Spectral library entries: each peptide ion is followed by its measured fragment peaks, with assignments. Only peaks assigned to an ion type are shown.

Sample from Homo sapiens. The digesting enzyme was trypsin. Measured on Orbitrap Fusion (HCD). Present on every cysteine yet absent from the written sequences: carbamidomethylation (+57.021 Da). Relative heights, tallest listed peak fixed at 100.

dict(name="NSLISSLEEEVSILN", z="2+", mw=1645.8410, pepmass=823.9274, mz_array=np.array([133.061, 229.118, 246.145, 315.166, 428.249, 446.261, 545.333, 932.453, 973.487, 1102.524, 1201.593, 1219.594, 1270.609, 1288.622, 1383.706]), intensity_array=np.array([45.3, 20.7, 100.0, 30.4, 28.2, 30.0, 13.8, 15.8, 19.0, 28.9, 43.7, 16.9, 35.3, 23.1, 26.8]), ion=["y1", "y2-NH3", "y2", "b3", "b4", "y4", "y5", "y8", "b9", "b10", "b11", "y11", "b12-H2O", "b12", "b13-H2O"])
Conf.: very high